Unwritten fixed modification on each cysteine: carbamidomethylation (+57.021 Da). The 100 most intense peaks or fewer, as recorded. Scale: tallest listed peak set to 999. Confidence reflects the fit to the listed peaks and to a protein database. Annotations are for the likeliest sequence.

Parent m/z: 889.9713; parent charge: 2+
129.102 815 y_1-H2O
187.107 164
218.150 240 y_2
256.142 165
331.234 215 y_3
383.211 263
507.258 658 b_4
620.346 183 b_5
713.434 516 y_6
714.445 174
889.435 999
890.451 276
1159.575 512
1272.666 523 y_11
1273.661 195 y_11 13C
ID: TNKYIDETTPWVLAK
Confidence in the match: 90%
Next best: none
Formula: C82H127N19O25 | Monoisotopic mass: 1777.9251 Da | Share of listed intensity explained: 57% | Bond coverage: 5 of 14 | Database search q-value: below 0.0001 | Source protein: Methionine--tRNA ligase (metG, A0AAX1K2M5) | Measured neutral mass: 1777.928 Da | Residues the ladder does not order: T1-Y4, D6-T9, P10-V12, A14-K15

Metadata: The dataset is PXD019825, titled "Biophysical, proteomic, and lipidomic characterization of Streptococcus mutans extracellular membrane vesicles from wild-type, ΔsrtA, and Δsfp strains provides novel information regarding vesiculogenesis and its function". The specimen is from Streptococcus mutans serotype C. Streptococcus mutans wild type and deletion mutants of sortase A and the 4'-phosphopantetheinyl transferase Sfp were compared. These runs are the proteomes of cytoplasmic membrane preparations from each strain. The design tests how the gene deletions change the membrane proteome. The sample: material: cytoplasmic membrane; medium: Terleckyj defined medium; genotype: srtA deletion. Enzyme used for proteolysis: trypsin. Mass spectrometer: Q Exactive HF.